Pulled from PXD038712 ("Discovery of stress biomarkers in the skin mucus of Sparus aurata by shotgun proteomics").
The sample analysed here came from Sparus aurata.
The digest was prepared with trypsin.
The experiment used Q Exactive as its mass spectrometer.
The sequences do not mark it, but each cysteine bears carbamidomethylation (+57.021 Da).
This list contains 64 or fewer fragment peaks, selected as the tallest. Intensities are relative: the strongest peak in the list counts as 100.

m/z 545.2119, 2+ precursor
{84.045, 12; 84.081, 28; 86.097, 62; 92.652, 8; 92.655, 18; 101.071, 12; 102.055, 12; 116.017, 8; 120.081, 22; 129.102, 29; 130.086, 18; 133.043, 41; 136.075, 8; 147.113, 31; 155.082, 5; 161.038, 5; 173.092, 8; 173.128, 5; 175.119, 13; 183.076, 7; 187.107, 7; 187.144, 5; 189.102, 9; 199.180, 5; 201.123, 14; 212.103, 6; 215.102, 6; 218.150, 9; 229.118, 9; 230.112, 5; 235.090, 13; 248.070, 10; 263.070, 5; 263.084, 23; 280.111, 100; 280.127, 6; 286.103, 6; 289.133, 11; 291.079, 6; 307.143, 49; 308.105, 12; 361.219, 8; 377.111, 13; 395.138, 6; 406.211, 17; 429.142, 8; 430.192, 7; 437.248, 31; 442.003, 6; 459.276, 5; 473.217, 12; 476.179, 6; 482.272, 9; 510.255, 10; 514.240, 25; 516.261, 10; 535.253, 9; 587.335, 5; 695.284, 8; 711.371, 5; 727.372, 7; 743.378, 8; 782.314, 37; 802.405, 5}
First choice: CFSCEVCK
Probability correct: 99%
Modifications: only the fixed ones | Elemental formula: C43H68N12O15S3 | Calculated monoisotopic mass: 1088.4089 Da | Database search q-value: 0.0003 | Protein: LIM and SH3 domain protein 1 (LASP1, A0A671Y0I9) | Location: 29-36 | Measured neutral mass: 1088.409 Da
Labelled peaks:
E-18 immonium: 84.045
K-17 immonium: 84.081
E immonium: 102.055
F immonium: 120.081
y1-18: 129.102
y1-17: 130.086
a1: 133.043
y1: 147.113
a2: 280.111
y2-18: 289.133
y2: 307.143
b2: 308.105
int SCE: 377.111
b3: 395.138
y3: 406.211
int SCEV: 476.179
y4: 535.253
y5: 695.284
y6: 782.314